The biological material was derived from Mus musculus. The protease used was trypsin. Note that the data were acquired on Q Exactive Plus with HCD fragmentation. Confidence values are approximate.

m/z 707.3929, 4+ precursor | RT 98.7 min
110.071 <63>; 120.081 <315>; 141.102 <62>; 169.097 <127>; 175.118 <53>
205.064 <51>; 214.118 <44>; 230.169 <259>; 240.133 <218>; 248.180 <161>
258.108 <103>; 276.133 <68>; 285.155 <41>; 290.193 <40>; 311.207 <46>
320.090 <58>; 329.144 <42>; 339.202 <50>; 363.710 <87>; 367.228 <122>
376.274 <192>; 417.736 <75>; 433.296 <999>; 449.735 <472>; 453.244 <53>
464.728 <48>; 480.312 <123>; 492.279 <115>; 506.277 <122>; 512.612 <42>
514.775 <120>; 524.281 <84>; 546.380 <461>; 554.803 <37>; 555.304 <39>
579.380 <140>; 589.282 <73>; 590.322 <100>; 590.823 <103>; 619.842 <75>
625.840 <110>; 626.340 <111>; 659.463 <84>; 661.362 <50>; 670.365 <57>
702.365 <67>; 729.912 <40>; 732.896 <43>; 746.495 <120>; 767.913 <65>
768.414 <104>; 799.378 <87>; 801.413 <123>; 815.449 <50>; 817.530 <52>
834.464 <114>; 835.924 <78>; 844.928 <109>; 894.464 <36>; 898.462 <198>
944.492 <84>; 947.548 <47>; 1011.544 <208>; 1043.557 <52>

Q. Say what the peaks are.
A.
110.071 immonium H
120.081 immonium F
141.102 internal-PA-CO
169.097 internal-PA
205.064 internal-M[Oxidation]G
214.118 internal-VN
230.169 whole tag
240.133 internal-PAA
258.108 internal-QE
276.133 internal-FQ
285.155 internal-AVN
290.193 b3++
320.090 internal-M[Oxidation]GD
329.144 internal-QEA
339.202 internal-PAAV
363.710 b4++
367.228 b1+
376.274 y1+
433.296 y2+
449.735 b6++
453.244 internal-PAAVN
480.312 b2+
506.277 b7++
524.281 internal-PAAVNA
546.380 y3+
554.803 b8++
555.304 b8++ iso1
579.380 b3+
590.322 b9++
590.823 b9++ iso1
625.840 b10++
626.340 b10++ iso1
659.463 y4+
746.495 y5+
767.913 b13++
768.414 b13++ iso1
817.530 y6+
834.464 b6-CH4SO+
898.462 b6+
947.548 b7-CH4SO+
1011.544 b7+

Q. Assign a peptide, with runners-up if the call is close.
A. [TMT6plex]-HLVM[Oxidation]GDIPAAVNAFQEAASLLGK[TMT6plex]
How sure: confident, 99%
Next best: none

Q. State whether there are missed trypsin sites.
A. No site was missed.